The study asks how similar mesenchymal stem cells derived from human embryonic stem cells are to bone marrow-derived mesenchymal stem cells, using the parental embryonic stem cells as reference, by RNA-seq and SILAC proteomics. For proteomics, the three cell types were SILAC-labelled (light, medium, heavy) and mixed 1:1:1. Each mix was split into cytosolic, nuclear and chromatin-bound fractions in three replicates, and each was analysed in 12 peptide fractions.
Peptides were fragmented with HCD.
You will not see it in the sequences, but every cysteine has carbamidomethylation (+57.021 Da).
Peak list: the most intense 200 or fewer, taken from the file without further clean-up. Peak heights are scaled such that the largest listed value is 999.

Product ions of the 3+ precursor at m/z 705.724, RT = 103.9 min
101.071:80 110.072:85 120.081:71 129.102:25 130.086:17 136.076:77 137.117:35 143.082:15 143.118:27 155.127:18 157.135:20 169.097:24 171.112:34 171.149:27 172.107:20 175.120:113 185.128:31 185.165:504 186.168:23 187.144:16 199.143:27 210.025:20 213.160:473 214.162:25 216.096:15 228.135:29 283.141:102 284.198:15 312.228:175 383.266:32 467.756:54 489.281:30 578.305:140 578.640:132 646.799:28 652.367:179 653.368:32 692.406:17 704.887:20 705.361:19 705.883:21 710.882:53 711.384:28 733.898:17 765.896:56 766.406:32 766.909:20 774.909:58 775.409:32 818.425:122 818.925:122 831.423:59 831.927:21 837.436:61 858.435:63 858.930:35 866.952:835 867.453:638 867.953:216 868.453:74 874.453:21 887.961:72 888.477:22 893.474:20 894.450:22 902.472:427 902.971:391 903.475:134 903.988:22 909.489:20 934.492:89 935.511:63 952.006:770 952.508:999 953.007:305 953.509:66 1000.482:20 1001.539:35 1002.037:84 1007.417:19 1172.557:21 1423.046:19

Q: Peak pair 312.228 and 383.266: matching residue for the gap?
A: The gap amounts to 71.038; the matching residue is alanine (A) at residue mass 71.037.

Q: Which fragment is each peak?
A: 175.120 = y1, 692.406 = y5, 489.281 = y7++, 710.882 = y11++, 774.909 = y12++, 818.425 = y13++, 866.952 = y14++, 902.472 = y15++, 952.006 = y16++, 1001.539 = y17++, 213.160 = b2, 312.228 = b3, 383.266 = b4, 858.435 = y14-NH3++, 893.474 = y15-H2O++, 185.165 = a2, 143.118 = int VA-CO, 169.097 = int AP, 171.112 = int VA, 171.149 = int VV-CO, 199.143 = int VV, 216.096 = int SQ, 228.135 = int LN, 101.071 = immonium Q, 136.076 = immonium Y, 186.168 = a2 13C, 214.162 = b2 13C, 711.384 = y11++ 13C, 775.409 = y12++ 13C, 818.925 = y13++ 13C, 858.930 = y14-NH3++ 13C, 867.453 = y14++ 13C, 867.953 = y14++ 13C2, 868.453 = y14++ 13C3, 902.971 = y15++ 13C, 903.475 = y15++ 13C2, 952.508 = y16++ 13C, 953.007 = y16++ 13C2, 953.509 = y16++ 13C3

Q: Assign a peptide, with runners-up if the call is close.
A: IVVAPSQTLNDREYQLLR [0.99]

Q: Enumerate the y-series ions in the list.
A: y1, y5, y7, y11, y12, y13, y14, y15, y16 and y17.

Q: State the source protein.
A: Multifunctional protein CAD (CAD, P27708), residues 632 to 649.

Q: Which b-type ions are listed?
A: b2, b3 and b4.